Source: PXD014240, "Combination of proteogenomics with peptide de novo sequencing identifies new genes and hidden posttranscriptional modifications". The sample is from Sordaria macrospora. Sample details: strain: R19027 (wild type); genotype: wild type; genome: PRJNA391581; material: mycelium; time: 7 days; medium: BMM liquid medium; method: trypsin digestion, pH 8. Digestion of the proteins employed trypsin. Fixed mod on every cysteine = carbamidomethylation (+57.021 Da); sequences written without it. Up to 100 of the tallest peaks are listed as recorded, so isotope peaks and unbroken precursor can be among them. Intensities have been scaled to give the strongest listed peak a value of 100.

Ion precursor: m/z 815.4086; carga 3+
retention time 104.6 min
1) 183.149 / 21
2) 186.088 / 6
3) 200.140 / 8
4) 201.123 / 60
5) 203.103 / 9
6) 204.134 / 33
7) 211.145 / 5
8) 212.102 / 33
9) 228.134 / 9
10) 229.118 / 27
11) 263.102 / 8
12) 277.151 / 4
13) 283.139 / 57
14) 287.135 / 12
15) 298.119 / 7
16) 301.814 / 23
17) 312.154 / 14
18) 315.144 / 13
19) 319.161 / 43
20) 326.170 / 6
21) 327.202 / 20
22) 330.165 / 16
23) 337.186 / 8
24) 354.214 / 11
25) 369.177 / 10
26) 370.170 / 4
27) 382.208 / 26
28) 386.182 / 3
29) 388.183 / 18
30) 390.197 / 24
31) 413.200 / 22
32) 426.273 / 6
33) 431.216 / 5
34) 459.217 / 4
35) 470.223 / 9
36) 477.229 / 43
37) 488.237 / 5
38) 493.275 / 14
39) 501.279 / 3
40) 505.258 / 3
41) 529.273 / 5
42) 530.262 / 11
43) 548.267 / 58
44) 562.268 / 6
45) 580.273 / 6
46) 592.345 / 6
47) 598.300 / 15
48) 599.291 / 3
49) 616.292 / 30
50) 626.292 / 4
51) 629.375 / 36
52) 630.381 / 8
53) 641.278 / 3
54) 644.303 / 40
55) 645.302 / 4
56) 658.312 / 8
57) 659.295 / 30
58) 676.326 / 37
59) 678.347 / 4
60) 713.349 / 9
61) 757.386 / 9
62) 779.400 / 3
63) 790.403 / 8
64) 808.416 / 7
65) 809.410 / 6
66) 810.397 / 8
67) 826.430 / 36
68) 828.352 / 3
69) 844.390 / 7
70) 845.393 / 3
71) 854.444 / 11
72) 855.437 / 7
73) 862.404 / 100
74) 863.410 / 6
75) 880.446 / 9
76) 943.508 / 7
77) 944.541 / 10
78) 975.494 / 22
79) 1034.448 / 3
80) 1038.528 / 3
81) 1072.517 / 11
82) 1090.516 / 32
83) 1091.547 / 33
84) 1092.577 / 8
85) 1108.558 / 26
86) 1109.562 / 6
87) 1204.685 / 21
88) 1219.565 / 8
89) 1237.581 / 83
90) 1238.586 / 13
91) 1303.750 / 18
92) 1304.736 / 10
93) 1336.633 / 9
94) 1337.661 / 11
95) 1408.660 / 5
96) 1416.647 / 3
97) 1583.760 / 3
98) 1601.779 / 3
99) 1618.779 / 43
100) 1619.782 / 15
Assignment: DITTGQPIPNAVFDIWQASAN[Deamidated]GK (0.99)
Modified residues: deamidation on N21
Calculated mass: 2443.2020 Da
Matched intensity: 77%
Backbone bonds with an ion: 18 of 22
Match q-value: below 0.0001
Protein match: Catechol dioxygenase (SMACR_00655, A0A8S8ZV27)
Protein's organism: Sordaria macrospora
Precursor neutral mass: 2443.204 Da
Stretches of unproven order: D1-I2, P9-A11, G22-K23
Explained peaks: 183.149 (internal PI-CO), 186.088 (internal GQ), 201.123 (a2+), 203.103 (internal TT), 204.134 (y2+), 211.145 (internal PI), 212.102 (internal PN), 229.118 (b2+), 263.102 (internal FD), 283.139 (internal GQP), 287.135 (internal TGQ), 312.154 (b3-H2O+), 315.144 (internal WQ), 319.161 (y3+), 330.165 (b3+), 382.208 (internal PNAV), 386.182 (internal WQA), 388.183 (internal TTGQ), 390.197 (y4+), 413.200 (b4-H2O+), 431.216 (b4+), 459.217 (y5-H2O+), 470.223 (b5-H2O+), 477.229 (y5+), 488.237 (b5+), 493.275 (internal PIPNA), 529.273 (internal PNAVF), 530.262 (y6-H2O+), 548.267 (y6+), 562.268 (internal FDIW), 592.345 (internal PIPNAV), 616.292 (b6+), 644.303 (internal PNAVFD), 645.302 (internal PNAVFD 13C), 658.312 (y7-H2O+), 659.295 (y7-NH3+), 676.326 (y7+), 713.349 (b7+), 808.416 (b8-H2O+), 809.410 (parent-H2O+++), 826.430 (b8+), 844.390 (y8-H2O+), 845.393 (y8-H2O+ 13C), 862.404 (y8+), 863.410 (y8+ 13C), 975.494 (y9+), 1090.516 (y10+), 1091.547 (b11-NH3+), 1108.558 (b11+), 1109.562 (b11+ 13C), 1219.565 (y11-H2O+), 1237.581 (y11+), 1238.586 (y11+ 13C), 1337.661 (b13-NH3+), 1618.779 (y15+), 1619.782 (y15+ 13C)